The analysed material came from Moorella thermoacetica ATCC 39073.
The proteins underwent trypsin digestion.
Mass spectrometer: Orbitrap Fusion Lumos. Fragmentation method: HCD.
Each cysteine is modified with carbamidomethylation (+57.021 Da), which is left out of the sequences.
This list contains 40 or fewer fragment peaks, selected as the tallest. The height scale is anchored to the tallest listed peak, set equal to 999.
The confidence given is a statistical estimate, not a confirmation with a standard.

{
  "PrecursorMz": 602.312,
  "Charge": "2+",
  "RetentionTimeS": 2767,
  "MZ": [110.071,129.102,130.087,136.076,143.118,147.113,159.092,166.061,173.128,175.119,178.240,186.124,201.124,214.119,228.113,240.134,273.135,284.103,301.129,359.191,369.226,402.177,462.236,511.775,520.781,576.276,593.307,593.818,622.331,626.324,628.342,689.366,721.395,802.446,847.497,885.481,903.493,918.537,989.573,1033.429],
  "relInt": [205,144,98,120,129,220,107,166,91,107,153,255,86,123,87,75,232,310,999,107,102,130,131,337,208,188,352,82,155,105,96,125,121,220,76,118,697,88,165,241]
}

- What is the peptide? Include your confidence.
  YHTLINWEK - 0.99

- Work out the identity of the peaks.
  - 301.129: b2+
- 903.493: y7+
- 593.307: precursor-H2O++
- 511.775: y8-H2O++
- 273.135: a2+
- 147.113: y1+
- 802.446: y6+
- 520.781: y8++
- 110.071: immonium H
- 576.276: y4+
- 129.102: y1-H2O+
- 462.236: y3+
- 402.177: b3+
- 689.366: y5+
- 136.076: immonium Y
- 885.481: y7-H2O+
- 159.092: immonium W
- 130.087: y1-NH3+
- 628.342: b5+

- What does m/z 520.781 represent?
  The ion at m/z 520.781 is y8++, corresponding to the last 8 residues (HTLINWEK), charge 2+.